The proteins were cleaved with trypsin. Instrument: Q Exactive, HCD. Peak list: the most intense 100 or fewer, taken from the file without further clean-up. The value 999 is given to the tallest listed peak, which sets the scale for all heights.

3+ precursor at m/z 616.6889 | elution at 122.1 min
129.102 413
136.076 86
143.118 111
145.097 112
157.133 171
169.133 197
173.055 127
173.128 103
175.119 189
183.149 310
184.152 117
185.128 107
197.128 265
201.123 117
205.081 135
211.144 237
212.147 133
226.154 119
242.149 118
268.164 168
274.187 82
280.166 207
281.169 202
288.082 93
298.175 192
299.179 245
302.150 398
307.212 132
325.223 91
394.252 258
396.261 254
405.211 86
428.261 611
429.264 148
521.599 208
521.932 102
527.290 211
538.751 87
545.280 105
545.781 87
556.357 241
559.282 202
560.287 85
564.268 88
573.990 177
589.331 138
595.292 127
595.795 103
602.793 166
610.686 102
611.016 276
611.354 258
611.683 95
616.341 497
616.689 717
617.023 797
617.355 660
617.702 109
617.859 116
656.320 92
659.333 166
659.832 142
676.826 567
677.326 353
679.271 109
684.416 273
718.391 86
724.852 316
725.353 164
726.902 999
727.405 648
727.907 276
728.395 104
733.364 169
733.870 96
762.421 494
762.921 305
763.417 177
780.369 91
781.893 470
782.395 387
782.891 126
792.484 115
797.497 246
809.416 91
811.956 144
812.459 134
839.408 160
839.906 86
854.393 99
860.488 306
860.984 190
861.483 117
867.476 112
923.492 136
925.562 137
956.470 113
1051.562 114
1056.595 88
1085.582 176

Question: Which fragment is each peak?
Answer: 175.119 y_1, 226.154 b_2, 268.164 internal-PVA, 307.212 b_3-H2O, 325.223 b_3, 396.261 b_4, 428.261 y_4, 429.264 y_4+i, 556.357 y_5, 573.990 y_16^3, 610.686 parent-H2O^3, 611.016 parent-NH3^3, 611.354 parent-NH3^3+i, 616.689 parent^3, 617.023 parent^3+i, 617.355 parent^3+2i, 684.416 y_6, 718.391 y_13-NH3^2, 726.902 y_13^2, 727.405 y_13^2+i, 727.907 y_13^2+2i, 762.421 y_14^2, 762.921 y_14^2+i, 763.417 y_14^2+2i, 797.497 y_7, 811.956 y_15^2, 812.459 y_15^2+i, 860.488 y_16^2, 860.984 y_16^2+i, 861.483 y_16^2+2i, 925.562 y_8, 1051.562 b_10, 1056.595 y_9

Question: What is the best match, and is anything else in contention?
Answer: {"KPVAPGELMQLQKPVGR": "99%"}